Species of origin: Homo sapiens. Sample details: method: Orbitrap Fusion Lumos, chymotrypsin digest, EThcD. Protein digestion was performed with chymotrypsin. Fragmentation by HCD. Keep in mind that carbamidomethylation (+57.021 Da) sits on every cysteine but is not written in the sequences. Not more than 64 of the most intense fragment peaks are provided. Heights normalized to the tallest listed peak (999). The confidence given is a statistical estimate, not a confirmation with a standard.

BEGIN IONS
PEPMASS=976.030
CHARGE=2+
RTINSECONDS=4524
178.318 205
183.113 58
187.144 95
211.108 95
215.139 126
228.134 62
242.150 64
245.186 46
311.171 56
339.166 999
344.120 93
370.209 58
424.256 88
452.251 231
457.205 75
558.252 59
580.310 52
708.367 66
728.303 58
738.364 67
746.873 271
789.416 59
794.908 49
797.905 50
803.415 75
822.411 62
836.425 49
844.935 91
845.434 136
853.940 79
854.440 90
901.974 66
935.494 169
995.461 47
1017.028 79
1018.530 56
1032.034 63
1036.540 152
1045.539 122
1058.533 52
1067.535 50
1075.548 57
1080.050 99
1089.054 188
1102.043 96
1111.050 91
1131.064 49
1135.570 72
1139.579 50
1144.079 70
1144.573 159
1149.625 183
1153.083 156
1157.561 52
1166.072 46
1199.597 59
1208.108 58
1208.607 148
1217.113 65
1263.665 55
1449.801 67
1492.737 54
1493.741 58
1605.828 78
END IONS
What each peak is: 245.186 y2 +LL, 822.411 b7, 935.494 b8 +L, 1036.540 b9 +T, 1149.625 b10 +I, 1263.665 b11 +N, 1492.737 b13 +ND, 746.873 b13++, 1605.828 b14 +I, 803.415 b14++, 853.940 b15++ +T, 1018.530 b9-H2O, 738.364 b13-NH3++, 794.908 b14-NH3++, 844.935 b15-H2O++, 901.974 b16-NH3++, 344.120 NND internal, 457.205 INND internal, 845.434 b15-H2O++ isotope, 854.440 b15++ isotope, 1493.741 b13 isotope
Best hit: KNSKYNSLTINNDITLL [almost certain]
Modified residues: none | Formula: C85H143N23O29 | Monoisotopic mass: 1950.0422 Da | Bonds covered: 8 of 16 | Protein match: Chymotrypsinogen A (P00766) | Neutral mass: 1950.045 Da